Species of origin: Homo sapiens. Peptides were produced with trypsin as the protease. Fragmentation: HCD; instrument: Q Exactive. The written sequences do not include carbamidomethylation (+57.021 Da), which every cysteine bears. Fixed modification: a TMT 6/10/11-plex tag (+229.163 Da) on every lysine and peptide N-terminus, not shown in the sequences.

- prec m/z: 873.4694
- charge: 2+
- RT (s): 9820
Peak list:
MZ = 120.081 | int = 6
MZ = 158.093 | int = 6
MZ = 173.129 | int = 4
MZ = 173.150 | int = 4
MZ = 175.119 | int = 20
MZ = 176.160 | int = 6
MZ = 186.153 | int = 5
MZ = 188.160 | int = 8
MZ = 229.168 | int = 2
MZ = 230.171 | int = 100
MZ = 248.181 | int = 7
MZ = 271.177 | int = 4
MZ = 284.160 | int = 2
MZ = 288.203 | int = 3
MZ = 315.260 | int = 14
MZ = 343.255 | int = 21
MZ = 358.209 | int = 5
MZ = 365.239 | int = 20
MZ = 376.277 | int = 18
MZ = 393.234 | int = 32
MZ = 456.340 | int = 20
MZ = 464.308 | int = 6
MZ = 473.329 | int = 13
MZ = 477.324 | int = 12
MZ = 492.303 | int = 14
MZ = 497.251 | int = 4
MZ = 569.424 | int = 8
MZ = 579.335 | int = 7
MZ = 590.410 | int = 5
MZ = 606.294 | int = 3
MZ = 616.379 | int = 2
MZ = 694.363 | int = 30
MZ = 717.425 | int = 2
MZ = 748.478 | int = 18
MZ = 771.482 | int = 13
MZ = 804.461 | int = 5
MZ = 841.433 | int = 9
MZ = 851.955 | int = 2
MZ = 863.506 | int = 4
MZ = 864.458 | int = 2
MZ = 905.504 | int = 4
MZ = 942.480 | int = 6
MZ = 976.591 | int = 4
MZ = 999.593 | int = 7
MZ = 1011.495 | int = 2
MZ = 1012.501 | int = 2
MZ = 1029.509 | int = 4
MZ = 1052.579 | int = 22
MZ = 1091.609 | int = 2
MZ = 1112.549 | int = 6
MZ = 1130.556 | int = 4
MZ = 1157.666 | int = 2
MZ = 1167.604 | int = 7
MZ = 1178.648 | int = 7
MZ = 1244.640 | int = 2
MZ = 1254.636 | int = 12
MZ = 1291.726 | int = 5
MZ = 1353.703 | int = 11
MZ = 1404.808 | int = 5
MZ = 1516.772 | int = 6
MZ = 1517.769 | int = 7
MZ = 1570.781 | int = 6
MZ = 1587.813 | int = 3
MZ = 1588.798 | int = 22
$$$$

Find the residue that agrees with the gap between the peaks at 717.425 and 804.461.
The step is 87.036; serine (S) has residue mass 87.032 and matches it.

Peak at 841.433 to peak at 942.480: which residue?
A gap of 101.047 fits threonine (T), residue mass 101.048.

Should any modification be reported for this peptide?
No, none.

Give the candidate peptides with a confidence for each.
YVSDFTSTLQSIR
Match confidence: very strong, 99%

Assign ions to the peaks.
m/z 120.081: imm(F)
m/z 158.093: y1-NH3
m/z 175.119: y1
m/z 230.171: tag ion
m/z 271.177: y2-NH3
m/z 288.203: y2
m/z 358.209: y3-NH3
m/z 365.239: a1
m/z 393.234: b1
m/z 464.308: a2
m/z 492.303: b2
m/z 579.335: b3
m/z 616.379: y5
m/z 694.363: b4
m/z 717.425: y6
m/z 804.461: y7
m/z 841.433: b5
m/z 864.458: precursor-H2O^2+
m/z 905.504: y8
m/z 942.480: b6
m/z 1011.495: b7-H2O
m/z 1012.501: b7-H2O isotope
m/z 1029.509: b7
m/z 1052.579: y9
m/z 1112.549: b8-H2O
m/z 1130.556: b8
m/z 1167.604: y10
m/z 1254.636: y11
m/z 1353.703: y12
Likely also present: IIISDIDGTITK, charge 2, m/z 874.04; its peaks: y1 376.277, b2 456.340, y2 477.324, b3 569.424, y3 590.410, y5 748.478, b5 771.482, y6 863.506, y7 976.591, b7 999.593, y8 1091.609, b9 1157.666, y9 1178.648, y10 1291.726